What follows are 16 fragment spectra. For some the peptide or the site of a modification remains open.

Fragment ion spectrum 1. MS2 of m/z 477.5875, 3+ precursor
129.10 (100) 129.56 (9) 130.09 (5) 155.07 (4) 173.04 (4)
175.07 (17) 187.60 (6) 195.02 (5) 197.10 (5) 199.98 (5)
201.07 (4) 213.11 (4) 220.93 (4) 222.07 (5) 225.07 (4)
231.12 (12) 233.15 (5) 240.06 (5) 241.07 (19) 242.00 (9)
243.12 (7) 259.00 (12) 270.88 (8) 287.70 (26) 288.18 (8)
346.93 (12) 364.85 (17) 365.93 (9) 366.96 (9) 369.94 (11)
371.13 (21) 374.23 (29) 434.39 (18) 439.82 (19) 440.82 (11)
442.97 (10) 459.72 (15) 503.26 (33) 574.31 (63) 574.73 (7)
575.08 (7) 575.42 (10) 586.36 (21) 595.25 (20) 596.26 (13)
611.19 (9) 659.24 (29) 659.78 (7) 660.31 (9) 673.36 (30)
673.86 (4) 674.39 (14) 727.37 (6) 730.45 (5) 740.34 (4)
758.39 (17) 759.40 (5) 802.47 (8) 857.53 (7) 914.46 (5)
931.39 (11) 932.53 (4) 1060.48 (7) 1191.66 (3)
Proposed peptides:
* LKEEEEVAEAKR 99%
Matched intensity: 45%
Precursor neutral mass: 1429.741 Da
Annotation:
y1	175.07
y3++	187.60
y5++	287.70
y3	374.23
y11+++	439.82
y4	503.26
y5	574.31
y10-H2O++	586.36
y10++	595.25
b5-H2O	611.19
y11++	659.24
y6	673.36
b6-H2O	740.34
b6	758.39
b6 isotope	759.40
y7	802.47
b7	857.53
y8-NH3	914.46
y8	931.39
y8 isotope	932.53
y9	1060.48

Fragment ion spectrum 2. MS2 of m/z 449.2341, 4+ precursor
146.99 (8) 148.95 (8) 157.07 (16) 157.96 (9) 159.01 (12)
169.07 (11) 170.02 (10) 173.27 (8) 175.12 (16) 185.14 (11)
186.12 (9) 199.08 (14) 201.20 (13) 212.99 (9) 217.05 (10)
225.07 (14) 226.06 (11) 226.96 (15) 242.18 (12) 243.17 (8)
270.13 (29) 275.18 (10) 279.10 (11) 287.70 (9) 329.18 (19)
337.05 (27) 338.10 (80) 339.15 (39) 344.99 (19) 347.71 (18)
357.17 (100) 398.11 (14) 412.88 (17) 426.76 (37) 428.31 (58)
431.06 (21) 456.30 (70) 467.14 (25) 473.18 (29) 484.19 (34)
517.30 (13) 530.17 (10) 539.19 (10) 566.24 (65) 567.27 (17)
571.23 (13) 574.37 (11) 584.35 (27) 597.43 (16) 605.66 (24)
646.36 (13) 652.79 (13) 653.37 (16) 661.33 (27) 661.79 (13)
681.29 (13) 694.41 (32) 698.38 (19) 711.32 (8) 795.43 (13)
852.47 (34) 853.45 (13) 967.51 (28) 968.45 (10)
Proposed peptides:
* RISVQNEDGTKVEYR 99%
Matched intensity: 56%
Precursor neutral mass: 1792.907 Da
Annotation:
y1-H2O	157.07
y1	175.12
a2	242.18
b2	270.13
a3	329.18
y2	338.10
y5++	347.71
b3	357.17
y7++	426.76
a4	428.31
b4	456.30
y3	467.14
y8++	484.19
y4	566.24
b5	584.35
y5	694.41
b6	698.38
y6	795.43
y7	852.47
y7 isotope	853.45
y8	967.51
y8 isotope	968.45

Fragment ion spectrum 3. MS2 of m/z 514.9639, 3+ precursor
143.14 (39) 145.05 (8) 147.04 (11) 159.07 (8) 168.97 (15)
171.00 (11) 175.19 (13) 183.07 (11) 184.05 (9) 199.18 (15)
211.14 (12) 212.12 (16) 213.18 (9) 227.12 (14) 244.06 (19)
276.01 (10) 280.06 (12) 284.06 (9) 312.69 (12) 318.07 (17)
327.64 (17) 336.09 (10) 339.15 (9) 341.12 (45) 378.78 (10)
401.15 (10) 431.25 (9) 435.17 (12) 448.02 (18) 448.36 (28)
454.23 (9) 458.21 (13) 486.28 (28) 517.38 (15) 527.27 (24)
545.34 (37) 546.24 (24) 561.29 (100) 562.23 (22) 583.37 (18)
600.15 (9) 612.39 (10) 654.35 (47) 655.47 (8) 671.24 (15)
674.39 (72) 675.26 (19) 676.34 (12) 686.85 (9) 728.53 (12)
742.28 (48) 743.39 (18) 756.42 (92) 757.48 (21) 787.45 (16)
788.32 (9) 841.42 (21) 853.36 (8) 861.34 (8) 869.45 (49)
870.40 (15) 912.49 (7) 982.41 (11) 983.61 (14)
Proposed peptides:
* RSTLSPNIIILC[+57.0215]R 99%
Matched intensity: 49%
Precursor neutral mass: 1541.870 Da
Annotation:
y2-H2O++	159.07
y1	175.19
b2-NH3	227.12
b2	244.06
b6-H2O++	312.69
y2-NH3	318.07
b7++	378.78
b8++	435.17
y3	448.36
b4	458.21
b5-H2O	527.27
b5	545.34
y4	561.29
y4 isotope	562.23
y10++	600.15
y5	674.39
y5 isotope	675.26
b7	756.42
b7 isotope	757.48
y6	787.45
y6 isotope	788.32
b8	869.45
b8 isotope	870.40

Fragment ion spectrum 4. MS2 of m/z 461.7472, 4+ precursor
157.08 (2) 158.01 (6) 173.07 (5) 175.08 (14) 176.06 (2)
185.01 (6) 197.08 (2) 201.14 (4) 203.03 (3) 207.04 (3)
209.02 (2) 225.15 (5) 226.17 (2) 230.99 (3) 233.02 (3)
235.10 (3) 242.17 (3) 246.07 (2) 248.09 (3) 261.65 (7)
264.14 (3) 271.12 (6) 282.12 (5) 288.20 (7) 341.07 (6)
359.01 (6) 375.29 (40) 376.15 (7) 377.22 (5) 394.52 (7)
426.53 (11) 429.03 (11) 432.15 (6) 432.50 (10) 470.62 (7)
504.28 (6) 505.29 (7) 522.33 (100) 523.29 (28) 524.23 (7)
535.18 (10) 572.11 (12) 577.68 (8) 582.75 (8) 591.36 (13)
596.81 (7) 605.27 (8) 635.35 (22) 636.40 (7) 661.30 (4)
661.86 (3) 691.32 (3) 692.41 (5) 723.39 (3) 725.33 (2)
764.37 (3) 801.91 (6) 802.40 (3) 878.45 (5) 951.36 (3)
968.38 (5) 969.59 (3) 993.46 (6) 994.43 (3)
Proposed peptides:
* LKGSHAEKDNELFSLR 99%
Matched intensity: 52%
Precursor neutral mass: 1842.960 Da
Annotation:
y1-H2O	157.08
y1	175.08
b2-NH3	225.15
b2	242.17
y2	288.20
y3	375.29
y3 isotope	376.15
b8++	426.53
y4-H2O	504.28
y4	522.33
y14+++	535.18
b11++	605.27
y5	635.35
y5 isotope	636.40
y11++	661.30
b7	723.39
y14++	801.91
y7	878.45
y8	993.46
y8 isotope	994.43

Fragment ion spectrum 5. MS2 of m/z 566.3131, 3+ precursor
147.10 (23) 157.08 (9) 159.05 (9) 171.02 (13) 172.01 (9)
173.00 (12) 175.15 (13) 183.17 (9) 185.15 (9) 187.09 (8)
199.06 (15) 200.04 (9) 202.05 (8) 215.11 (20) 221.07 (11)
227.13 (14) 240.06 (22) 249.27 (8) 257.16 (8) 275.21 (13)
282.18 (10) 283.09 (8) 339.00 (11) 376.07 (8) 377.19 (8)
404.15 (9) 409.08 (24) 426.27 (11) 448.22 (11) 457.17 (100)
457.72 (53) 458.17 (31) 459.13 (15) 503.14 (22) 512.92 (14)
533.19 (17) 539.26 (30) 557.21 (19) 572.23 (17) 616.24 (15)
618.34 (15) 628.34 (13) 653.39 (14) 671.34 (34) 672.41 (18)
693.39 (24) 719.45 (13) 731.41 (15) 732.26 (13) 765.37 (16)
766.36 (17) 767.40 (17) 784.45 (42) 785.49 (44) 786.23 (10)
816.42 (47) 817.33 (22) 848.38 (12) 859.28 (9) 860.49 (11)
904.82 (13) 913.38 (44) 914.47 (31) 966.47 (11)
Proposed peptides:
* KVNLESLPPWEEKK 99%
Matched intensity: 38%
Precursor neutral mass: 1695.917 Da
Annotation:
y1	147.10
imm W	159.05
y2-H2O	257.16
y2	275.21
y3	404.15
y7++	457.17
y4	533.19
y9++	557.21
b6	671.34
b6 isotope	672.41
y5	719.45
b7	784.45
y6	816.42
y6 isotope	817.33
y7	913.38
y7 isotope	914.47

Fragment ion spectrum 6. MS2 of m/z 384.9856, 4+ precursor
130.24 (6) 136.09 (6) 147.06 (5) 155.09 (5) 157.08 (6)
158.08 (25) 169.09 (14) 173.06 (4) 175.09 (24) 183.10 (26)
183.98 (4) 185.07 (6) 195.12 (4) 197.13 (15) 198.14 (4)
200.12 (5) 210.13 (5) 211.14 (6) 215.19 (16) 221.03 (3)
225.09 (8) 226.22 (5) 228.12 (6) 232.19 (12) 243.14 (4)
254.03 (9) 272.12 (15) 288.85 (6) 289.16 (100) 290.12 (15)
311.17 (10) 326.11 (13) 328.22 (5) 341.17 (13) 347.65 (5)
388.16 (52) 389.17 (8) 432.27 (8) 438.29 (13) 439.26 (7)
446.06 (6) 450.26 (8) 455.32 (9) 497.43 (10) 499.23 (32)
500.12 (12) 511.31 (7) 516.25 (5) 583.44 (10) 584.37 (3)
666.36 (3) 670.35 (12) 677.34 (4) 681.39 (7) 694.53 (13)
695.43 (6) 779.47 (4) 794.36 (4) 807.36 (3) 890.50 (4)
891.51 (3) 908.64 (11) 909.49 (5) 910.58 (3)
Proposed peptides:
* KVLNKPVEIQVGGR 99%
Matched intensity: 58%
Precursor neutral mass: 1535.913 Da
Annotation:
y1-H2O	157.08
y1-NH3	158.08
y1	175.09
a2	200.12
b2-H2O	210.13
b2-NH3	211.14
y2-NH3	215.19
y2	232.19
y3-NH3	272.12
y3	289.16
b3	341.17
y4	388.16
y4 isotope	389.17
b4-NH3	438.29
b4	455.32
y5-NH3	499.23
y5-NH3 isotope	500.12
b9++	511.31
y5	516.25
b5	583.44
b5 isotope	584.37
b7	779.47
b8	908.64
b8 isotope	909.49

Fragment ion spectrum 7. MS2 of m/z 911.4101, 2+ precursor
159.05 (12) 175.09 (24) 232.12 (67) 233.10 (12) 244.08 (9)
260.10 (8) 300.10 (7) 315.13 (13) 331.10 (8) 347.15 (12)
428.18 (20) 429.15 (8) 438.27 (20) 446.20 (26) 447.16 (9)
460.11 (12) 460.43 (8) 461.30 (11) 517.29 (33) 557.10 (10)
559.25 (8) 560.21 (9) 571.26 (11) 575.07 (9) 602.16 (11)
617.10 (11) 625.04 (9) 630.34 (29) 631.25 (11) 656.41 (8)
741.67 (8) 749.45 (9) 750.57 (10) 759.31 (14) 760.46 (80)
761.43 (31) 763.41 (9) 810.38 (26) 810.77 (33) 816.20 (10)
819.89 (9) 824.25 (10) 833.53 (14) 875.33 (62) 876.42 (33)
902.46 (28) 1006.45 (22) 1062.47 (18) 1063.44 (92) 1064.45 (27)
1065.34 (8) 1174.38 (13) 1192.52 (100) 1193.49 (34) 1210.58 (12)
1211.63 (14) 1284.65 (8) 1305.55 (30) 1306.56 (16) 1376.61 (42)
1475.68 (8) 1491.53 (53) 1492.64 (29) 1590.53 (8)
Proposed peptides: unidentified
Precursor neutral mass: 1820.806 Da

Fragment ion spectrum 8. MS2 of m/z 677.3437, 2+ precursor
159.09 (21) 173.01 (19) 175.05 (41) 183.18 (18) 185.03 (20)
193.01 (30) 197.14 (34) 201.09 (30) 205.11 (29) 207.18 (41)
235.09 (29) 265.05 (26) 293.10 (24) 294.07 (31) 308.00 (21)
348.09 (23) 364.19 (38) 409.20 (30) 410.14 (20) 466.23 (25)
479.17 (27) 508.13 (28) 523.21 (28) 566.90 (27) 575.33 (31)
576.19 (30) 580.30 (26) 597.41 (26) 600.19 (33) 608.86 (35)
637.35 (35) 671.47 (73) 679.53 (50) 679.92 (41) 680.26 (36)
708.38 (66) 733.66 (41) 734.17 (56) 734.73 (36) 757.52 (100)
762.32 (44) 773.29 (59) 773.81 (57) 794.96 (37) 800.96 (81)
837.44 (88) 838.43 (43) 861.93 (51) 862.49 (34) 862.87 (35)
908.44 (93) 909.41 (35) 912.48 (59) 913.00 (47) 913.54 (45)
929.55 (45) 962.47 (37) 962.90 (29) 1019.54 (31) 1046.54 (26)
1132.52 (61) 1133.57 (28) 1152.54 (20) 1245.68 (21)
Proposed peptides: not identified
Precursor neutral mass: 1352.673 Da

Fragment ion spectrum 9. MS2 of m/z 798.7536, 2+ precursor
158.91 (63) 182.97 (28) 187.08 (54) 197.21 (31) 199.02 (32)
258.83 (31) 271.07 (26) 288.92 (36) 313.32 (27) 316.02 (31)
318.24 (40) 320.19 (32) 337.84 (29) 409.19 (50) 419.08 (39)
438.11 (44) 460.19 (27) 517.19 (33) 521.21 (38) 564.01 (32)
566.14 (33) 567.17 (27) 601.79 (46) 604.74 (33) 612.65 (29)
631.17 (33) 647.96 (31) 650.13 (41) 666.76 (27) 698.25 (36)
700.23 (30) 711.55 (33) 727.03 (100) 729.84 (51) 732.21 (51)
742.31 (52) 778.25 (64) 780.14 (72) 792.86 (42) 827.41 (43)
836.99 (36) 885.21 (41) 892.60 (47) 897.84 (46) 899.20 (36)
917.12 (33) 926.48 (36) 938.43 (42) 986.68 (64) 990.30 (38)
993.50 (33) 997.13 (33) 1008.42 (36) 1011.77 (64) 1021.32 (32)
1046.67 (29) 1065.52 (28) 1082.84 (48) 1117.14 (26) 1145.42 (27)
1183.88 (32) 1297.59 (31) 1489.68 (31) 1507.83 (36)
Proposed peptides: unknown
Precursor neutral mass: 1595.493 Da

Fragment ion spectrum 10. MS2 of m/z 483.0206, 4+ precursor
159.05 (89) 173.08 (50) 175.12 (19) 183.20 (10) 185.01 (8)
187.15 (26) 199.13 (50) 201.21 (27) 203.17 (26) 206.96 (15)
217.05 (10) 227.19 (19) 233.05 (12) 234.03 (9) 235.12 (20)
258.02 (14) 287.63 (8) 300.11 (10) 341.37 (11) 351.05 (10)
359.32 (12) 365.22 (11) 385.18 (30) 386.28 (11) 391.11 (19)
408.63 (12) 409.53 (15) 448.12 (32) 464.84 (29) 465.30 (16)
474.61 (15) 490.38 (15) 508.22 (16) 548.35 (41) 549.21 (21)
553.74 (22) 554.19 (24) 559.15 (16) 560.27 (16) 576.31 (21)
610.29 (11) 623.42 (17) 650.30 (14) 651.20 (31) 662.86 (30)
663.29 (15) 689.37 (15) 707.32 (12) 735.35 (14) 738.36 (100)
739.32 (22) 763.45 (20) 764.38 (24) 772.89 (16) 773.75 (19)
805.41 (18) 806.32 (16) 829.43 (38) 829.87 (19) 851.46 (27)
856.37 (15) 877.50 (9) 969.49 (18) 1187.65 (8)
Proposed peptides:
* ASILGYHKQEILQGPFK 95%
Matched intensity: 23%
Precursor neutral mass: 1928.053 Da
Annotation:
b2	159.05
b4	385.18
b4 isotope	386.28
y3	391.11
y4	448.12
y5	576.31
y11++	662.86
y6	689.37
y13++	772.89
y14++	829.43
y10	1187.65

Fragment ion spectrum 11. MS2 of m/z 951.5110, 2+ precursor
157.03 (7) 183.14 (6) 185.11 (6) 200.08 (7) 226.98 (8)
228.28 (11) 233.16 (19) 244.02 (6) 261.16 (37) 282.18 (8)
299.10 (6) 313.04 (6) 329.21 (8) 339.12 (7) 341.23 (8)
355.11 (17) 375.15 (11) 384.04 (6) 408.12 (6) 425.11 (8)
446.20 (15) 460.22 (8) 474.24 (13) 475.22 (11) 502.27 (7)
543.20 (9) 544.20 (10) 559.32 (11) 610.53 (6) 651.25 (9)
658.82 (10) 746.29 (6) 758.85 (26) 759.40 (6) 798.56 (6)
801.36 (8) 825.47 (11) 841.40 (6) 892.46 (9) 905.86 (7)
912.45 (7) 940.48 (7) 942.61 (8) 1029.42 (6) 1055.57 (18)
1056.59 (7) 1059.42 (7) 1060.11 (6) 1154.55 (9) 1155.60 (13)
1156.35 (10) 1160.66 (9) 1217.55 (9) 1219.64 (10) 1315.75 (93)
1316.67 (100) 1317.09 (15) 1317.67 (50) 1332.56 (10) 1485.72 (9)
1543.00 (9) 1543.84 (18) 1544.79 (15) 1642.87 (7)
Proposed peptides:
* IFVGGLPYYFTEVQIR 90%
Matched intensity: 31%
Precursor neutral mass: 1901.007 Da
Annotation:
y1-H2O	157.03
a2	233.16
b2	261.16
a5	446.20
b5	474.24
a6	559.32
y10++	658.82
y7	892.46
prec-H2O++	942.61
y8	1055.57
y8 isotope	1056.59
y10	1315.75
y12	1485.72
y13	1543.00

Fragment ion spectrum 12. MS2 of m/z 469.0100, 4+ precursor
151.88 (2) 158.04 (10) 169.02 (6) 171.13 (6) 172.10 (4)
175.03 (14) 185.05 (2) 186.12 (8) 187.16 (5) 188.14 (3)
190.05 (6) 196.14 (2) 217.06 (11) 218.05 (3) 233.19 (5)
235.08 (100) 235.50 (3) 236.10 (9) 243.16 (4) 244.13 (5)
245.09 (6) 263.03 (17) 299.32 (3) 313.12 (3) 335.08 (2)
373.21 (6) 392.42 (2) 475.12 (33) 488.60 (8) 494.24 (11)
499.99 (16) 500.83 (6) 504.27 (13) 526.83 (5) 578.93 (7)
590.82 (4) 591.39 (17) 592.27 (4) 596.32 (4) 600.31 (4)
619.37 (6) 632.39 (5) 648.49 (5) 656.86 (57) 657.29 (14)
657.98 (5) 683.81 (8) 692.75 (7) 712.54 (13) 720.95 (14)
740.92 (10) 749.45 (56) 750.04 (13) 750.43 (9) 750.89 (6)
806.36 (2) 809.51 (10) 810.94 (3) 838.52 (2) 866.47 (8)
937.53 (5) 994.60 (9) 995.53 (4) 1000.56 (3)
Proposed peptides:
* DFLGQGVRPSALKKDEL 99%
Matched intensity: 51%
From protein: Beta-glucosidase 22 (BGLU22, Q9C8Y9)
Precursor neutral mass: 1872.011 Da
Annotation:
a2	235.08
y2-H2O	243.16
b2-H2O	245.09
b2	263.03
y13-H2O+++	475.12
y14+++ or b14+++	499.99
y4	504.27
y10++	578.93
b6-H2O	600.31
y5	632.39
y12++	656.86
y13++	720.95
y14++ or b14++	749.45
y9	1000.56

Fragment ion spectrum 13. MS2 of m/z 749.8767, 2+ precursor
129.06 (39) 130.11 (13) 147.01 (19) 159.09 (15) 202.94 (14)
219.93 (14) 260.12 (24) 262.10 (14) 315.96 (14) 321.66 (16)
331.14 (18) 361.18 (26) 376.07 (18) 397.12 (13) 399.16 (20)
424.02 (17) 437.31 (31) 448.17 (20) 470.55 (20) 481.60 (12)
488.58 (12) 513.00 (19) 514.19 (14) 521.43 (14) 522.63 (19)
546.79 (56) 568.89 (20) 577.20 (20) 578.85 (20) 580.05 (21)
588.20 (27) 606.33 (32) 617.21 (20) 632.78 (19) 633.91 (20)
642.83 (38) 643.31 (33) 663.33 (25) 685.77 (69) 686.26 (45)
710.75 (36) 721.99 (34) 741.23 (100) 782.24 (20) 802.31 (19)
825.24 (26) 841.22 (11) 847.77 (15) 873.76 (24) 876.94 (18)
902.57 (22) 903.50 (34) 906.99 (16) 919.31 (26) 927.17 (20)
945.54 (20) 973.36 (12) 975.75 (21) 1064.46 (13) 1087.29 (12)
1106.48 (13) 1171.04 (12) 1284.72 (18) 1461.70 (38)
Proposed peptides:
* VKSPETM[+15.9949]SVYVDK 45%
Precursor neutral mass: 1497.739 Da
Annotation:
b9++	488.58
b6	642.83
y6	710.75
prec-H2O++	741.23
b9	975.75

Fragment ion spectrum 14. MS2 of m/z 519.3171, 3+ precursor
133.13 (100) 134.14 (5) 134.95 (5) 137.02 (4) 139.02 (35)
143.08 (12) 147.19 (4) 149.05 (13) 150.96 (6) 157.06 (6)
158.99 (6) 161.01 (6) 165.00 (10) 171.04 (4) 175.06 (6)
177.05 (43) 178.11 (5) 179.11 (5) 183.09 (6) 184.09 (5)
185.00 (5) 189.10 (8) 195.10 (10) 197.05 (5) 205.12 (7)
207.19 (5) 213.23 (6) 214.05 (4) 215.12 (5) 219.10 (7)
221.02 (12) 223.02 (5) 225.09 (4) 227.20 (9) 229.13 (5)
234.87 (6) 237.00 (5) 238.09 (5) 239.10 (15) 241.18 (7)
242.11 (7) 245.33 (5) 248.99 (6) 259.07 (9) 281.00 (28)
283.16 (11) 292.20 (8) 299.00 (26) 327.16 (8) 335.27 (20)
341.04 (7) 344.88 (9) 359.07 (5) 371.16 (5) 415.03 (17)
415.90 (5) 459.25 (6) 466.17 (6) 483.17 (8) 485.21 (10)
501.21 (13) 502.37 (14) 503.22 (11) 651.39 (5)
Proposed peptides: unassigned
Precursor neutral mass: 1554.929 Da

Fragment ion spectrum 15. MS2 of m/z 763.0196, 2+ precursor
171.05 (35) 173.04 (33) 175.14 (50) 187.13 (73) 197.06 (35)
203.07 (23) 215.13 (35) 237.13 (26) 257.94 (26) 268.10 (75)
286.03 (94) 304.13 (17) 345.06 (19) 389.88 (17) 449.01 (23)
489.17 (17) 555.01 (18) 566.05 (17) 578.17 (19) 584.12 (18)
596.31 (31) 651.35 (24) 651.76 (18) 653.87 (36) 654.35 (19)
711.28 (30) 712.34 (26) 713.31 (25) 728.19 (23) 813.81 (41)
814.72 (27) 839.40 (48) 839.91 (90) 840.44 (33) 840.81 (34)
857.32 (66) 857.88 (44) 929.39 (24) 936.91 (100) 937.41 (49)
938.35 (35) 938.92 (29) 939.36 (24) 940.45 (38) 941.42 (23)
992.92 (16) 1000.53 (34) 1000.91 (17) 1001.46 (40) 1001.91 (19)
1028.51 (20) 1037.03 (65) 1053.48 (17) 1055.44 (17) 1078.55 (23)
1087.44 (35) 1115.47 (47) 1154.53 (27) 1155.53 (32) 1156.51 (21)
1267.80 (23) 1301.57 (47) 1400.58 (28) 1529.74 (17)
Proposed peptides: no confident match
Precursor neutral mass: 1524.025 Da

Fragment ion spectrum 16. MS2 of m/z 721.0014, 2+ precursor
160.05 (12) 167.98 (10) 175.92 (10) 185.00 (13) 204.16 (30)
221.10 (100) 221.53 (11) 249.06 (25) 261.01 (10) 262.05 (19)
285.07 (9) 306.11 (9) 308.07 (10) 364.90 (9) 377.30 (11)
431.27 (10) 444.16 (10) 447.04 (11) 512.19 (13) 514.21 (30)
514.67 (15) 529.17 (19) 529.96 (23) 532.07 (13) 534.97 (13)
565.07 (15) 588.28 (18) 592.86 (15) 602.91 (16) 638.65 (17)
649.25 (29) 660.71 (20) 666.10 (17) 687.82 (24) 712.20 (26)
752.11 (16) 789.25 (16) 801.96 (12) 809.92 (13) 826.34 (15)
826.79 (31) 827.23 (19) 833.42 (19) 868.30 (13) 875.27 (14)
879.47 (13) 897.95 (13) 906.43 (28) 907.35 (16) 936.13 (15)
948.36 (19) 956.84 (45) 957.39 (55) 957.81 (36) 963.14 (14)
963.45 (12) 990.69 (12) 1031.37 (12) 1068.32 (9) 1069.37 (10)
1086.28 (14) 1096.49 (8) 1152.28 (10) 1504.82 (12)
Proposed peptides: unassigned
Precursor neutral mass: 1439.988 Da

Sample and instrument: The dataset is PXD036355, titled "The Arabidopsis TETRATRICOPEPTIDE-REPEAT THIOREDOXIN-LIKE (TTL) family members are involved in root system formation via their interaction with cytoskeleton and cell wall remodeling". Source organism: Arabidopsis thaliana. Two-week-old seedlings expressing TTL3-GFP or free GFP; anti-GFP microbead immunoprecipitation, SDC elution, reduction/alkylation, SP3 digestion, C18 stage-tip desalting; 50 cm PepMap C18 nanoLC on Orbitrap Fusion with CID and HCD ion-trap MS/MS. Digestion: trypsin. Which instrument? Orbitrap Fusion. Fragment masses are of low resolution, good to about 0.5 m/z.